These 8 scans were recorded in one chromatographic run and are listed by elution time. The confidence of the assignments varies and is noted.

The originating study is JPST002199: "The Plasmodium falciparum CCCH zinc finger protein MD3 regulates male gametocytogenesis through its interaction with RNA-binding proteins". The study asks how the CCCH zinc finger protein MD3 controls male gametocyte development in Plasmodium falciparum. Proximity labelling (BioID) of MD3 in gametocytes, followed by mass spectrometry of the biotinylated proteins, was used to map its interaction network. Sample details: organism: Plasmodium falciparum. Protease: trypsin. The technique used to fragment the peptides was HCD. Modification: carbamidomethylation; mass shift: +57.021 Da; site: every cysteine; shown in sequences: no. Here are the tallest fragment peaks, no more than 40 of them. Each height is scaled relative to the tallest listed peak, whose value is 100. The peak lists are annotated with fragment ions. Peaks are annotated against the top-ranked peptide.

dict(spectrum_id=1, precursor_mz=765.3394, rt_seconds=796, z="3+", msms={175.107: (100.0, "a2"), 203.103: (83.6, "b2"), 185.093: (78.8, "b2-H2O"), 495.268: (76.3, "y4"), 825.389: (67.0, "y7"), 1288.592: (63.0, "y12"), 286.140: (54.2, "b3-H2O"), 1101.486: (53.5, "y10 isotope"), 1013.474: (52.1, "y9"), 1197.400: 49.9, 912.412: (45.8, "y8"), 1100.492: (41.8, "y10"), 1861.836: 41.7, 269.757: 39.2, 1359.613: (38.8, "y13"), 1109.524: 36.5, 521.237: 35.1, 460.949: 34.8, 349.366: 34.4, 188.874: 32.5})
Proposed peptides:
- TTTTTNDAEASTSTSSENPNHK (fairly confident, 90%)
Modifications: none | Chemical formula: C89H144N28O43 | Monoisotopic mass: 2292.9942 Da | Mass error: +0.9 ppm | Matched intensity: 71% | Termini: one end was not made by the enzyme

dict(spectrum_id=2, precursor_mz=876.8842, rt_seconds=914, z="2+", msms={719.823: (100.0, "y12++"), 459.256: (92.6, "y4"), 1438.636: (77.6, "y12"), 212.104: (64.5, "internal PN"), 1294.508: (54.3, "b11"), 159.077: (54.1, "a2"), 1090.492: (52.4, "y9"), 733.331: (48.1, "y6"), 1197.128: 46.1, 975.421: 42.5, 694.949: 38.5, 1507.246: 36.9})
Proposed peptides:
- DAQPNHDLENCPNTK (fairly confident, 90%)
Modifications: only the fixed ones | Chemical formula: C70H109N23O28S | Monoisotopic mass: 1751.7533 Da | Mass error: +0.3 ppm | Matched intensity: 77% | Termini: one end was not made by the enzyme

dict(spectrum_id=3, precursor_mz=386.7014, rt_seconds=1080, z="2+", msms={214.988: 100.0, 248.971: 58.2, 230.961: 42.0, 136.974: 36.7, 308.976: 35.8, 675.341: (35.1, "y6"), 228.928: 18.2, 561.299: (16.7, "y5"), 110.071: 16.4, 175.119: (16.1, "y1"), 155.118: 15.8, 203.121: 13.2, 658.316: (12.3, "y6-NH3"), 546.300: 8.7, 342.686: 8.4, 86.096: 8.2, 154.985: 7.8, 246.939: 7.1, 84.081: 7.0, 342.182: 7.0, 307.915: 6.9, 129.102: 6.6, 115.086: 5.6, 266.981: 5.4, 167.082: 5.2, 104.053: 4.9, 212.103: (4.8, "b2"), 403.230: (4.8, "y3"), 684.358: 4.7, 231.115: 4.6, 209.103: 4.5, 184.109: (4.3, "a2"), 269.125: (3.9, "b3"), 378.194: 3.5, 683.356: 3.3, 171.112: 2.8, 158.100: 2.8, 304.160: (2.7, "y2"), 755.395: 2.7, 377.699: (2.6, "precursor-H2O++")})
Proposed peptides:
- PNGTVER (confident, 99%)
Modifications: none | Chemical formula: C31H53N11O12 | Monoisotopic mass: 771.3875 Da | Mass error: +0.9 ppm | Matched intensity: 19% | Termini: one end was not made by the enzyme

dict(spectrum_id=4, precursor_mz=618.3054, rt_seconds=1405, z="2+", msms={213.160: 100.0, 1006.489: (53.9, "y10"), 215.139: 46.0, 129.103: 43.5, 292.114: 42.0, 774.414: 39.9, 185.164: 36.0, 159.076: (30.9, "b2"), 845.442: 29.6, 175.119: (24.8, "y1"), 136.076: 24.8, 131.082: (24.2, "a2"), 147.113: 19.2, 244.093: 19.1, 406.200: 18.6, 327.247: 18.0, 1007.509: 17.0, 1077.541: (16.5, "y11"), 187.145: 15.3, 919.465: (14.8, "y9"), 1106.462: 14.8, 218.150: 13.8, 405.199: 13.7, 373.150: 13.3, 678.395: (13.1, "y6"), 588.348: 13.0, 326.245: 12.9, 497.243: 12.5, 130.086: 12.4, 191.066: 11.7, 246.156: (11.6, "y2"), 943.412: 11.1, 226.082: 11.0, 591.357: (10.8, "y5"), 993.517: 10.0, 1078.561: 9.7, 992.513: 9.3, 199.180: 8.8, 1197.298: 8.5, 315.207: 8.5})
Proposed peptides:
- ASASD[Dehydrated]GSSFVVAR (leaning, 65%)
- ASASDGS[Dehydrated]SFVVAR (doubtful, 20%)
- another sequence or form (doubtful, 15%)
Probable second peptide in the scan: ENFAGEATLQR [z=2] - 244.093 = b2; 588.348 = y5; 774.414 = y7; 845.442 = y8; 992.513 = y9

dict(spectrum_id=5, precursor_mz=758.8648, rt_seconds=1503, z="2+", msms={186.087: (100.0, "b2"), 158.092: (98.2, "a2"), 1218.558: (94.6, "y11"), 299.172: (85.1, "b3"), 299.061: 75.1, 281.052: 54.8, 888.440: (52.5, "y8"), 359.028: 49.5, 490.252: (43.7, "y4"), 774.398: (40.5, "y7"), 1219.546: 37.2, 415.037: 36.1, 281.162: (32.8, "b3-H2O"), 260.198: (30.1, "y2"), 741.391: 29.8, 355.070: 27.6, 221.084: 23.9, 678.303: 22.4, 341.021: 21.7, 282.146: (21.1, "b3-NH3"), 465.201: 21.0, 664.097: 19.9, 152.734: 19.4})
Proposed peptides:
- NALSNENGNLDDLK (fairly confident, 90%)
Modifications: none | Chemical formula: C61H101N19O26 | Monoisotopic mass: 1515.7165 Da | Mass error: -1.0 ppm | Matched intensity: 58% | Termini: one end was not made by the enzyme

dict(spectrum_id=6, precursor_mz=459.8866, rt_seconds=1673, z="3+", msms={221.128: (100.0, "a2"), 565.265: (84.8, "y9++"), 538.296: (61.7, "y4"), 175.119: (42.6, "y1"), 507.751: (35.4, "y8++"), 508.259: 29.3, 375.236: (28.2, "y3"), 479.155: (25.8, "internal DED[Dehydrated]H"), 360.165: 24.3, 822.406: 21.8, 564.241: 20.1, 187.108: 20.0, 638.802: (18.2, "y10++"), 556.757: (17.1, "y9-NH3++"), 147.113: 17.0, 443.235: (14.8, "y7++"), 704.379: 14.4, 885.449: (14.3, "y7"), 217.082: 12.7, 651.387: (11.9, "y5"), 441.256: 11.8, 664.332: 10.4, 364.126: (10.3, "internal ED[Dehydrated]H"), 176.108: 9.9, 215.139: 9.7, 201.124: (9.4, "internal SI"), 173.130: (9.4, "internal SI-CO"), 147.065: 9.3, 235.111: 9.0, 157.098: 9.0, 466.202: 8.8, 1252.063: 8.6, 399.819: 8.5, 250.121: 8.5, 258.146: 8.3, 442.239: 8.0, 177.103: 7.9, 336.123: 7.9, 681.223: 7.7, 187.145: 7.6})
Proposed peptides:
- TFDED[Dehydrated]HLYSIR (fairly confident, 85%)
- another sequence or form (doubtful, 15%)
Modifications: dehydration on D5 | Chemical formula: C62H88N16O20 | Monoisotopic mass: 1376.6361 Da | Mass error: +1.4 ppm | Matched intensity: 61%

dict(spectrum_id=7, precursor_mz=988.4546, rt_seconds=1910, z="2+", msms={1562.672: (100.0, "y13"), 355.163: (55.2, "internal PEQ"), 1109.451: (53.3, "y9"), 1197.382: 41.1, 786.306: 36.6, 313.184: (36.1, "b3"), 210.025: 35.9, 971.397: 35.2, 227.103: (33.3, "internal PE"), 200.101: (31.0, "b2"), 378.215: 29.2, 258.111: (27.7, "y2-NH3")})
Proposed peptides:
- QALTPEQVSFCATHMQQ (fairly confident, 90%)
Modifications: only the fixed ones | Chemical formula: C83H130N24O28S2 | Monoisotopic mass: 1974.8928 Da | Mass error: +0.9 ppm | Matched intensity: 65% | Termini: one end was not made by the enzyme

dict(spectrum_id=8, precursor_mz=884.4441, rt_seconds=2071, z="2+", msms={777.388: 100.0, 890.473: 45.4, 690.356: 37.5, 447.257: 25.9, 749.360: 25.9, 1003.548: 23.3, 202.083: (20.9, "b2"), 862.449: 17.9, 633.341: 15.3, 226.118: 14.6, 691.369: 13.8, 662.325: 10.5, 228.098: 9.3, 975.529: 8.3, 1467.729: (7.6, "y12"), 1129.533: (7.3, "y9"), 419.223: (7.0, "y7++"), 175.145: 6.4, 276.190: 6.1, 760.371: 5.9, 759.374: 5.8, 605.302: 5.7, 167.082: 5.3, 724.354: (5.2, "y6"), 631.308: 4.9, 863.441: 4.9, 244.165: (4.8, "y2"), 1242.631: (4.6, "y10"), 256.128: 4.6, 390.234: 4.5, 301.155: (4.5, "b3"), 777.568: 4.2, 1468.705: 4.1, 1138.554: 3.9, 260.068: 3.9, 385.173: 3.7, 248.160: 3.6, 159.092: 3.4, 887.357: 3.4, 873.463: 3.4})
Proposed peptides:
- SNVPQIYEIYDTTPK (leaning, 80%)
- another sequence or form (doubtful, 20%)